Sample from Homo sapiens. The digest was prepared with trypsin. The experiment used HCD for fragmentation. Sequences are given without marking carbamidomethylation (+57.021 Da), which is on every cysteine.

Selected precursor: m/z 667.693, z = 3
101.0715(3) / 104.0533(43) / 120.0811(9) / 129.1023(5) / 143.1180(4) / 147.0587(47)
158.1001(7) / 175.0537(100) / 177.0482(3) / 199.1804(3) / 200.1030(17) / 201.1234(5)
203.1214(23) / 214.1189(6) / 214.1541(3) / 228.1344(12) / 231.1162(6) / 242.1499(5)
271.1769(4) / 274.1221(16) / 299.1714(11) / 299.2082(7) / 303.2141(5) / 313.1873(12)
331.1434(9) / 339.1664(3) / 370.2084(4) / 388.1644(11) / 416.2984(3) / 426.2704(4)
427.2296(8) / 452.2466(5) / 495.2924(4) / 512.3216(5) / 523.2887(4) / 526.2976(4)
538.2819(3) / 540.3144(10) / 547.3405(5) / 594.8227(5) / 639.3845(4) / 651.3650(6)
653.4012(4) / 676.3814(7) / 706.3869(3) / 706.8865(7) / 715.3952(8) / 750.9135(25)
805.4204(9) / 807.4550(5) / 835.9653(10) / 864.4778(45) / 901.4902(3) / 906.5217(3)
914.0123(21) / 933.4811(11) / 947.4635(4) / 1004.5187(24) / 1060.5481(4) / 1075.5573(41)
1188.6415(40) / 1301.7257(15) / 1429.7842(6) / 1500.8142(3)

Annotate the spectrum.
303.2141 y2 +RK
416.2984 y3 +L
547.3405 y4 +M
676.3814 y5 +E
805.4204 y6 +E
933.4811 y7 +Q
1004.5187 y8 +A
1075.5573 y9 +A
538.2819 y9 2+
1188.6415 y10 +I
594.8227 y10 2+
1301.7257 y11 +I
651.3650 y11 2+
1429.7842 y12 +Q
715.3952 y12 2+
1500.8142 y13 +A
750.9135 y13 2+
807.4550 y14 2+ +I
835.9653 y15 2+ +G
864.4778 y16 2+ +G
914.0123 y17 2+ +V
175.0537 b1 +(carb)-M
274.1221 b2 +V
331.1434 b3 +G
388.1644 b4 +G
129.1023 y1-H2O
706.3869 y12-H2O 2+
706.8865 y12-NH3 2+
147.0587 a1
200.1030 internal AQ
214.1189 internal VGG
214.1541 internal QI-CO
228.1344 internal GGI
242.1499 internal QI
299.1714 internal GGIA
313.1873 internal IAQ
370.2084 internal GIAQ
426.2704 internal IAQI
101.0715 immonium Q
104.0533 immonium M

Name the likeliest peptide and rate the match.
(carb)-MVGGIAQIIAAQEEMLRK
Certainty: near certain

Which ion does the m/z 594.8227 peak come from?
m/z 594.8227 is due to y10 2+, that is, the last 10 residues (IAAQEEMLRK), charge 2+.